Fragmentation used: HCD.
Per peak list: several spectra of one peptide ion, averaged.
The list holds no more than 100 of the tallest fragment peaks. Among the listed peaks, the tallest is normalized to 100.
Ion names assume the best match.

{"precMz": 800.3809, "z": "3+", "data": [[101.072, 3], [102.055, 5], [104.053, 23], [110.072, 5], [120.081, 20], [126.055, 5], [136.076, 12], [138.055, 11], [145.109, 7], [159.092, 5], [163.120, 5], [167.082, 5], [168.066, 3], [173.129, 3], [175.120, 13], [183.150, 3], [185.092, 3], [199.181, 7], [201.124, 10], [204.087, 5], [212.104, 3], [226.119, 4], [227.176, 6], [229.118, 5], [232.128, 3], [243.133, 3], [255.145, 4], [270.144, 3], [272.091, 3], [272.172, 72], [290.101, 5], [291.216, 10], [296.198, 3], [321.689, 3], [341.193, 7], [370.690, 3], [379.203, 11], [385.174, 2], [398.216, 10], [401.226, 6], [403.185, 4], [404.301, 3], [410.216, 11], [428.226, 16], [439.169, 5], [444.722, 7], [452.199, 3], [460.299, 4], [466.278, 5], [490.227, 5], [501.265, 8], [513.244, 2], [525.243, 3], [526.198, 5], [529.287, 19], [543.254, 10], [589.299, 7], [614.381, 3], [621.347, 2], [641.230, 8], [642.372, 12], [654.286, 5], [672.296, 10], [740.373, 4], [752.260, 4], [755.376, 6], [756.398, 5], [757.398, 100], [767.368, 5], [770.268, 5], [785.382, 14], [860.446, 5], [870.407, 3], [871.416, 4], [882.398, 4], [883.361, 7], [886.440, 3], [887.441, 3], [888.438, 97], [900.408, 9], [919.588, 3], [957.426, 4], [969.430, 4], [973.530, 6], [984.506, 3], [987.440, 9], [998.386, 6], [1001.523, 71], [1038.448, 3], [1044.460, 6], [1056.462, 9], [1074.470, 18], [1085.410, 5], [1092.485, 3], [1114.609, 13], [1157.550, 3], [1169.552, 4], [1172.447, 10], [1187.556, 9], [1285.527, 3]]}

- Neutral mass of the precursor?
  2398.121 Da, obtained as 3 × (m/z − 1.00728).

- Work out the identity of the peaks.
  {"175.120": "y1", "272.172": "y2", "439.169": "y3", "526.198": "y4", "641.230": "y5", "770.268": "y6", "883.361": "y7", "998.386": "y8", "1085.410": "y9", "1172.447": "y10", "1285.527": "y11", "401.226": "b2", "529.287": "b3", "642.372": "b4", "757.398": "b5", "888.438": "b6", "1001.523": "b7", "1114.609": "b8", "255.145": "y2-NH3", "341.193": "y3-H3PO4", "428.226": "y4-H3PO4", "543.254": "y5-H3PO4", "672.296": "y6-H3PO4", "752.260": "y6-H2O", "785.382": "y7-H3PO4", "900.408": "y8-H3PO4", "987.440": "y9-H3PO4", "1074.470": "y10-H3PO4", "1187.556": "y11-H3PO4", "740.373": "b5-NH3", "871.416": "b6-NH3", "984.506": "b7-NH3", "614.381": "a4", "860.446": "a6", "973.530": "a7", "173.129": "internal LS-CO", "199.181": "internal LI-CO", "201.124": "internal LS", "227.176": "internal LI", "229.118": "internal LD", "243.133": "internal LE", "272.091": "internal SSD-H2O", "290.101": "internal SSD", "403.185": "internal LSSD", "101.072": "immonium Q", "102.055": "immonium E", "104.053": "immonium M", "145.109": "intact tag"}

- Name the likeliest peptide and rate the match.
  1. [iTRAQ4plex]-QQQLDMLILSSDLEDSS[Phospho]PR - 0.99

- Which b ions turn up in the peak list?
  b2, b3, b4, b5, b6, b7 and b8.

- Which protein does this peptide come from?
  Caspase recruitment domain-containing protein 9 (Card9, A2AIV8), residues 415 to 433.